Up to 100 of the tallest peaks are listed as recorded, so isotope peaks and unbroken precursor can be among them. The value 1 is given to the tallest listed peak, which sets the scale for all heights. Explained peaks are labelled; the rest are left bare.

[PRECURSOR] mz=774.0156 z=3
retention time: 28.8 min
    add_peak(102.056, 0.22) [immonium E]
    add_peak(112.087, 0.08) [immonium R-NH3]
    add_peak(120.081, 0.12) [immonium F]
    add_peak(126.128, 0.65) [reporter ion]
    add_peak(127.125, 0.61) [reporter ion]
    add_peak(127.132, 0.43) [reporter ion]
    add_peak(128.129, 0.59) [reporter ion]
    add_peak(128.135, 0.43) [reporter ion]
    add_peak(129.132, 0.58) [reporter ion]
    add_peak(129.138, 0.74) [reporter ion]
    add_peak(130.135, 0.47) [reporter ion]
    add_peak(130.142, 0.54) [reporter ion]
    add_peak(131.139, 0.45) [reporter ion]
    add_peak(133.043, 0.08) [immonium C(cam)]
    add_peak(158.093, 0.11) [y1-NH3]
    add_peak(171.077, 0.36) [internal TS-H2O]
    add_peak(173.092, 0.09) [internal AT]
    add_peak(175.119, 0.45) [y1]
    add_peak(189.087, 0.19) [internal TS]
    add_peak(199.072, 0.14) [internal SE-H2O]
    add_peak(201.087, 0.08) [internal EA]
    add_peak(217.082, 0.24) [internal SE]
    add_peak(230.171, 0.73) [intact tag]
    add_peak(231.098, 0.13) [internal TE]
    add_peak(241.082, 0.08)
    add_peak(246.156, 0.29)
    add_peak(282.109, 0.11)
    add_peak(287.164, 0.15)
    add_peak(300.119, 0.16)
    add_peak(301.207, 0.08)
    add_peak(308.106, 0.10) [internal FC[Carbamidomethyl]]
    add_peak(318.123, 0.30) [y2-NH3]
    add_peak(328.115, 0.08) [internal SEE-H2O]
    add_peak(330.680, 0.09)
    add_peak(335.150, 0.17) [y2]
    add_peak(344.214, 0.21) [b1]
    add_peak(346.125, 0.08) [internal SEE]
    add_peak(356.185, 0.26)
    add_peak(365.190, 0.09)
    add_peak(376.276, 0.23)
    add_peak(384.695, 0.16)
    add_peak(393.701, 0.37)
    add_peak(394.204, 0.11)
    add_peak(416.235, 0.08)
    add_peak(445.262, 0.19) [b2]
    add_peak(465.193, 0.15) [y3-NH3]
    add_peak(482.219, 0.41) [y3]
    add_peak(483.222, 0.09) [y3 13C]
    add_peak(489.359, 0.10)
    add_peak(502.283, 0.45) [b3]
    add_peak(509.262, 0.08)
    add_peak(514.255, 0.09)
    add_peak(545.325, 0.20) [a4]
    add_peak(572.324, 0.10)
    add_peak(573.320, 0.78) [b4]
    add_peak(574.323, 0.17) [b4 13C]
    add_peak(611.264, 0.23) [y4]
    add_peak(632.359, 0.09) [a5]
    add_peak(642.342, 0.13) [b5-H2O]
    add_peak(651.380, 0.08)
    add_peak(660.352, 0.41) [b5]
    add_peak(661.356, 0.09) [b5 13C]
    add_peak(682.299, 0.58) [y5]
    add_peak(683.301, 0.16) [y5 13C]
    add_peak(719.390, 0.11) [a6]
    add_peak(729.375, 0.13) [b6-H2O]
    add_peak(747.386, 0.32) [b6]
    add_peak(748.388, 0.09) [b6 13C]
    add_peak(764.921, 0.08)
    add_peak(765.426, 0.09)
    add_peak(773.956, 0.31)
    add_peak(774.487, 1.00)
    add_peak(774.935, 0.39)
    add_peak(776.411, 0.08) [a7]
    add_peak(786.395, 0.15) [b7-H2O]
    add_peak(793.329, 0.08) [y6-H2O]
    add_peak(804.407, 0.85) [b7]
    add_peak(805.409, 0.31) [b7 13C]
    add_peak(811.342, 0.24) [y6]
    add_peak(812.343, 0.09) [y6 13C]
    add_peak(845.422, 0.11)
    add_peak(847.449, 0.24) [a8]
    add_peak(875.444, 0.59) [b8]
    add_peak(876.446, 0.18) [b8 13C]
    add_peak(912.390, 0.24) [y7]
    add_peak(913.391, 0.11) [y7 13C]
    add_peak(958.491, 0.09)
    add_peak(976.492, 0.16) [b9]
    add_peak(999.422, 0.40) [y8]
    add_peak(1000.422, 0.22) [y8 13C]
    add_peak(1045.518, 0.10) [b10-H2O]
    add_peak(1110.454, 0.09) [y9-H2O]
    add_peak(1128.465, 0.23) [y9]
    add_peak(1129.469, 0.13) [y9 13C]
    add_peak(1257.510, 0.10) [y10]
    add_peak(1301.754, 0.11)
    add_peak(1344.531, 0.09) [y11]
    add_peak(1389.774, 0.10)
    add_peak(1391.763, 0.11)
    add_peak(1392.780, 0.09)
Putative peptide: [TMT6plex]-NTGASSGATSEESTEAEFC[Carbamidomethyl]R
Confidence: 0.99
Mods: a TMT 6/10/11-plex tag on the N-terminus and carbamidomethylation on C19; Calculated monoisotopic mass: 2319.0124 Da; Precursor mass error: +5.4 ppm; Matched intensity: 79%; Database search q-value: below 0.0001; Protein match: Stromal interaction molecule 1 (Stim1, P70302); Species: Mus musculus; Stretches of unproven order: none

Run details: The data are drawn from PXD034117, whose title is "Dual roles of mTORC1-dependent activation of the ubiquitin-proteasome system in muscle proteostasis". The origin of the sample is Mus musculus. Conditions of this sample: material: skeletal muscle. enzyme=trypsin. Instrument used: Q Exactive HF.